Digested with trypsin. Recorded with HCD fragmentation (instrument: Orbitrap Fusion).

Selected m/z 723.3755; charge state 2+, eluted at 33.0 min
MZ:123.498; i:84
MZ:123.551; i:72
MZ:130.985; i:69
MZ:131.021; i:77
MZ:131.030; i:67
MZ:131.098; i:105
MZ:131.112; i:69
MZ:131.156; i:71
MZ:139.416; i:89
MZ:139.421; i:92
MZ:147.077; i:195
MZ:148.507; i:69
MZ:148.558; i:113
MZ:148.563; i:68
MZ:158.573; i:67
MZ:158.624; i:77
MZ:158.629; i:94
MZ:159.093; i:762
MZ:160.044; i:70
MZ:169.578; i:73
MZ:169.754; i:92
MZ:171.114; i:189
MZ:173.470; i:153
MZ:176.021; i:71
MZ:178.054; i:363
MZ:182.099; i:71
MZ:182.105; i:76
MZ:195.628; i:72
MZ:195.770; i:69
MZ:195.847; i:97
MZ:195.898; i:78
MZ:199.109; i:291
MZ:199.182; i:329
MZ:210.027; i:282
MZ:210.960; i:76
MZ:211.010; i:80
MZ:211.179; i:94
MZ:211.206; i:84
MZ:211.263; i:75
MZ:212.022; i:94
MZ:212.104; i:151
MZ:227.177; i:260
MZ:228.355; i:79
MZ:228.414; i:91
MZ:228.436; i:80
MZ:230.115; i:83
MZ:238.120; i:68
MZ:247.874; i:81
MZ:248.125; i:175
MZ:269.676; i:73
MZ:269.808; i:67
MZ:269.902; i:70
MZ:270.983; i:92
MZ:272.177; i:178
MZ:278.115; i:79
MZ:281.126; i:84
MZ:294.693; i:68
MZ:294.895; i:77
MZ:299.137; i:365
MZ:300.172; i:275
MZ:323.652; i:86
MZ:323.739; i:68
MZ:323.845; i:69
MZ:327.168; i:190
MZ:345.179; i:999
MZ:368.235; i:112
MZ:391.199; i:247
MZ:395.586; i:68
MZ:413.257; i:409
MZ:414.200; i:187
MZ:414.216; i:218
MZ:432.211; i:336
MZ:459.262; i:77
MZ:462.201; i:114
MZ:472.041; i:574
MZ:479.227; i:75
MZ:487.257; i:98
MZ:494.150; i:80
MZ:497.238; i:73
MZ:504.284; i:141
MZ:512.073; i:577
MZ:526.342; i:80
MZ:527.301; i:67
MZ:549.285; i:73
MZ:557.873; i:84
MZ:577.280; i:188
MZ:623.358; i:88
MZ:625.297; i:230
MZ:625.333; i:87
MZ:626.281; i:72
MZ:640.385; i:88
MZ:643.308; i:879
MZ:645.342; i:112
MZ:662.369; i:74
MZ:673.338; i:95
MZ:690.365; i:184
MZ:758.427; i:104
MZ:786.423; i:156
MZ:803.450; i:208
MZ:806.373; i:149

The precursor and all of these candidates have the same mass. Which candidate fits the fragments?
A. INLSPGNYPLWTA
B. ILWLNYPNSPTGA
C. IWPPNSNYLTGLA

Selected: B, ILWLNYPNSPTGA. Series b and y, matched ions: 0 for A, 11 for B and 1 for C.

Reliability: 0.99
Peak labels:
345.179 y4
643.308 y7
159.093 immonium W
413.257 b3
299.137 internal-PNS
432.211 y5
199.182 a2
227.177 b2
391.199 internal-LNY
625.297 y7-H2O
414.216 internal-WLN
803.450 b6
147.077 y2
327.168 y4-H2O
577.280 internal-WLNY
414.200 y5-H2O
248.125 y3
786.423 b6-NH3
806.373 y8
462.201 internal-YPNS
623.358 b5-NH3
640.385 b5
281.126 internal-PNS-H2O
230.115 y3-H2O
526.342 b4
497.238 internal-PNSPT
626.281 y7-NH3
527.301 internal-LWLN